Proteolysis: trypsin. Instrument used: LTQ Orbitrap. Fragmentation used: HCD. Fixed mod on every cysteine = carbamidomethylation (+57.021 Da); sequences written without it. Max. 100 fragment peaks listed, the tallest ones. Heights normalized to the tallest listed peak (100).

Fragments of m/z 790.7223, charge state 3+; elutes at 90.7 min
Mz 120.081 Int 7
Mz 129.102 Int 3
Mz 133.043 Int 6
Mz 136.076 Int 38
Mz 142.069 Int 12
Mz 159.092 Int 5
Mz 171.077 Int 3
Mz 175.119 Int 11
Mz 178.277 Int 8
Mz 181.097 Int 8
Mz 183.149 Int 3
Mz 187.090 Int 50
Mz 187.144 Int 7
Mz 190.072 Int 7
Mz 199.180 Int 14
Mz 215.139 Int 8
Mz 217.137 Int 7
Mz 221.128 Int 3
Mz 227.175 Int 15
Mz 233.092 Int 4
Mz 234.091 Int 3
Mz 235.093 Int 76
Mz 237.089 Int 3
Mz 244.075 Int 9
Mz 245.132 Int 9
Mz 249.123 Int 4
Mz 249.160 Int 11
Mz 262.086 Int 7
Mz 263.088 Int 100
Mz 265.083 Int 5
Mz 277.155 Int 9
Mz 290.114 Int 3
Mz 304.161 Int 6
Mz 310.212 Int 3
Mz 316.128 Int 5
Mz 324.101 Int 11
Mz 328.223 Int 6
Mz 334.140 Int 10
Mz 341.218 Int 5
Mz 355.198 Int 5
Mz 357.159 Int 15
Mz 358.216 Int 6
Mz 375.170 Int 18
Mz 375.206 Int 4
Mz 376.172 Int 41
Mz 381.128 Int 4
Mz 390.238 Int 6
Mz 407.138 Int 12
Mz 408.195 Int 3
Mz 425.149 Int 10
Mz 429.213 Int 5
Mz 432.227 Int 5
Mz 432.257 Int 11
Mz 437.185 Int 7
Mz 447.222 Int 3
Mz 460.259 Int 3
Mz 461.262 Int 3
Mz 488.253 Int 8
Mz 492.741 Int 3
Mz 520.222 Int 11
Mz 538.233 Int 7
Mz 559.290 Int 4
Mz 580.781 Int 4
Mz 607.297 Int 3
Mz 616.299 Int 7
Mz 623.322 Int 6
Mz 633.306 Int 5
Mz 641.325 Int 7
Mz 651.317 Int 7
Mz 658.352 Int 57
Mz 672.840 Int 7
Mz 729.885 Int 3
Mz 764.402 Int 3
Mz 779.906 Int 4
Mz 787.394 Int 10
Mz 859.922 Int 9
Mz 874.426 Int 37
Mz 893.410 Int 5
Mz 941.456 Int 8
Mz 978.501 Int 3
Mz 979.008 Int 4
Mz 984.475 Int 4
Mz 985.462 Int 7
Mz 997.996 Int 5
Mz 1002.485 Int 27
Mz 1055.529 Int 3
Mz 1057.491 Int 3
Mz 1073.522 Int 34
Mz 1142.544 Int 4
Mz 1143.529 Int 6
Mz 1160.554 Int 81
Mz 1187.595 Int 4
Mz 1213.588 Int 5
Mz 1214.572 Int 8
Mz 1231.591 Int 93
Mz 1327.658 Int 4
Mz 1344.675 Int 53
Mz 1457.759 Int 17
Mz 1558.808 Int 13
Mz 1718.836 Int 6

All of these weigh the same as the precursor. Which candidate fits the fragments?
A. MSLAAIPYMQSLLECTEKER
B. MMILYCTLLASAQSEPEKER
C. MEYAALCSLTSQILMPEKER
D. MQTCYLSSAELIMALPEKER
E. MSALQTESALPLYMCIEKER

B, MMILYCTLLASAQSEPEKER. The b and y ions that match come to 4 for A, 23 for B, 5 for C, 4 for D and 5 for E.

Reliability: 99%
Peak assignments: 133.04 [Imm-C(cam)] | 136.08 [Imm-Y] | 175.12 [y1] | 187.14 [internal TL-28] | 199.18 [internal IL-28] | 215.14 [internal TL] | 217.14 [internal MI-28] | 227.18 [internal IL] | 234.09 [internal CT-28] | 235.09 [a2] | 244.08 [internal CT-18] | 245.13 [internal MI] | 249.16 [internal LY-28] | 262.09 [internal CT] | 263.09 [b2] | 277.16 [internal LY] | 304.16 [y2] | 310.21 [internal TLL-18] | 324.10 [internal YC] | 328.22 [internal TLL] | 355.20 [internal PEK] | 357.16 [internal CTL-18] | 358.22 [internal MIL] | 375.17 [internal CTL] | 376.17 [b3] | 390.24 [internal ILY] | 407.14 [internal YCT-18] | 425.15 [internal YCT] | 432.26 [y3] | 437.19 [internal LYC] | 488.25 [internal CTLL] | 492.74 [y8-18^2] | 538.23 [internal LYCT] | 580.78 [y10^2] | 607.30 [y11-18^2] | 616.30 [y11^2] | 641.33 [y5-17] | 658.35 [y5] | 672.84 [y12^2] | 779.91 [y14^2] | 787.39 [y6] | 859.92 [y15^2] | 874.43 [y7] | 941.46 [y16^2] | 984.48 [y8-18] | 985.46 [y8-17] | 998.00 [y17^2] | 1002.49 [y8] | 1073.52 [y9] | 1142.54 [y10-18] | 1143.53 [y10-17] | 1160.55 [y10] | 1213.59 [y11-18] | 1214.57 [y11-17] | 1231.59 [y11] | 1327.66 [y12-17] | 1344.68 [y12] | 1457.76 [y13] | 1558.81 [y14] | 1718.84 [y15]